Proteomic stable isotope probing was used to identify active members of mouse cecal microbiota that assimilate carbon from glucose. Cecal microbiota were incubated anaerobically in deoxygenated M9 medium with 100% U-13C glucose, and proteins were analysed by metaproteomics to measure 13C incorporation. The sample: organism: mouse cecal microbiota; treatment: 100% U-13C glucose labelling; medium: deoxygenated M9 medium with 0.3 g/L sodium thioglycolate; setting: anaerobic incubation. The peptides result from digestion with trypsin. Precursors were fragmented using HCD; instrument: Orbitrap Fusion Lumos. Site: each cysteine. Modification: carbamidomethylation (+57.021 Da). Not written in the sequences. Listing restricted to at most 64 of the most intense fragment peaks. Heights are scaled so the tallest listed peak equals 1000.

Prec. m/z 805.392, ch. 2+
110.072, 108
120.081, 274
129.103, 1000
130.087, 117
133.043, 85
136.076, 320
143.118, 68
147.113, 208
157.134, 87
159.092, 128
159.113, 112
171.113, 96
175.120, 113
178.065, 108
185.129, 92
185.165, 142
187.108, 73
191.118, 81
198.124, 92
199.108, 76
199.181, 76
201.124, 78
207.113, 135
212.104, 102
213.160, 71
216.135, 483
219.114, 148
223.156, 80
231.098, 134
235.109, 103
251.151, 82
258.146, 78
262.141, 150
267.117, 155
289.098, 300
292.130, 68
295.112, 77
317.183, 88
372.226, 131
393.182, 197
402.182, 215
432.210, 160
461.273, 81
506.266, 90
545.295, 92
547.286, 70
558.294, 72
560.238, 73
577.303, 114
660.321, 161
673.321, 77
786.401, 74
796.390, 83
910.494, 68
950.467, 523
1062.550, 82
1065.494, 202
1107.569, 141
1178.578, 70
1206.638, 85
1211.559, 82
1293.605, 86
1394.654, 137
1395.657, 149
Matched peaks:
| m/z | ion |
|---|---|
| 147.113 | y1 |
| 262.141 | y2 |
| 393.182 | y3 |
| 506.266 | y4 |
| 577.303 | y5 |
| 950.467 | y8 |
| 1065.494 | y9 |
| 1178.578 | y10 |
| 1293.605 | y11 |
| 1394.654 | y12 |
| 216.135 | b2 |
| 317.183 | b3 |
| 432.210 | b4 |
| 545.295 | b5 |
| 660.321 | b6 |
| 129.103 | y1-H2O |
| 130.087 | y1-NH3 |
| 198.124 | b2-H2O |
| 199.108 | b2-NH3 |
| 796.390 | precursor-H2O++ |
| 558.294 | int PFEAI |
| 120.081 | immonium F |
| 1395.657 | y12 13C |
Candidates, best first: {"SKTDIDPFEAIMDK": "almost certain, 99%"}
Formula: C70H112N16O25S
Calculated mass: 1608.7705 Da
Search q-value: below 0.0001
Probably mixed in: CQLVGDDLFVTNVK, 2+, precursor 804.41. Ions: b2 289.098, b3 402.182, y4 461.273, y10 1107.569, y11 1206.638